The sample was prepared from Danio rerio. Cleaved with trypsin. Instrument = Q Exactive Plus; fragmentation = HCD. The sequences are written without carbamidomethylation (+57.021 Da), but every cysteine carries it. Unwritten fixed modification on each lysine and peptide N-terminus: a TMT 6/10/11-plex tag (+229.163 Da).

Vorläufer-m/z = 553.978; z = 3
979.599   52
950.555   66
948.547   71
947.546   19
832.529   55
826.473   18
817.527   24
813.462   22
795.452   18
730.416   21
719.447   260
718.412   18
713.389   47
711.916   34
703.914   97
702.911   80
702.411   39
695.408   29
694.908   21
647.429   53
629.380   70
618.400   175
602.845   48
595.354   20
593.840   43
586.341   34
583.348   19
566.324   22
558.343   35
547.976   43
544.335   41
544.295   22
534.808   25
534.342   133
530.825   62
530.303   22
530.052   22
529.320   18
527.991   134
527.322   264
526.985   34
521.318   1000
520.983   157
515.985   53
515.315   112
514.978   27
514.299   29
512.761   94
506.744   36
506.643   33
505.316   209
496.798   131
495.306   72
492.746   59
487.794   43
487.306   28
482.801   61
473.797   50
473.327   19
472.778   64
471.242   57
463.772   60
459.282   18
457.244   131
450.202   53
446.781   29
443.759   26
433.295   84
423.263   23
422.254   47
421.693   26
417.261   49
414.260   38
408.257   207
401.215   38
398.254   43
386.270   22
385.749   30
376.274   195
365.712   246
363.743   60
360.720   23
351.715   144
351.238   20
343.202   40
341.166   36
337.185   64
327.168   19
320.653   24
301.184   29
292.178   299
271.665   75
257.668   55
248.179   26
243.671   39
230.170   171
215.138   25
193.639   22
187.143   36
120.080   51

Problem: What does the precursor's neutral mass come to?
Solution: 1658.912 Da; that is (m/z − 1.00728) times 3.

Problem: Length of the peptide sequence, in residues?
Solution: It has 9 residues.

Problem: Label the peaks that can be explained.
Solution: 376.274: y1 +K; 505.316: y2 +E; 618.400: y3 +L; 719.447: y4 +T; 832.529: y5 +I; 979.599: y6 +F; 386.270: b1 +R; 193.639: b1^2+; 257.668: b2^2+ +Q; 341.166: b3^2+ +S[Phospho]; 471.242: b5^2+ +FI; 487.306: y2-H2O; 351.715: y4-NH3^2+; 408.257: y5-NH3^2+; 583.348: b3-H3PO4; 292.178: b3-H3PO4^2+; 730.416: b4-H3PO4; 365.712: b4-H3PO4^2+; 422.254: b5-H3PO4^2+; 472.778: b6-H3PO4^2+; 512.761: b6-H2O^2+; 529.320: b7-H3PO4^2+; 593.840: b8-H3PO4^2+; 521.318: prec-H3PO4^3+; 547.976: prec-H2O^3+; 187.143: int. IT-CO; 215.138: int. IT; 120.080: immonium F; 230.170: intact tag

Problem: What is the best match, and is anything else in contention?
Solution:
1. RQS[Phospho]FITLEK - 0.99

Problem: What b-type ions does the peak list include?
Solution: b1, b2, b3 and b5.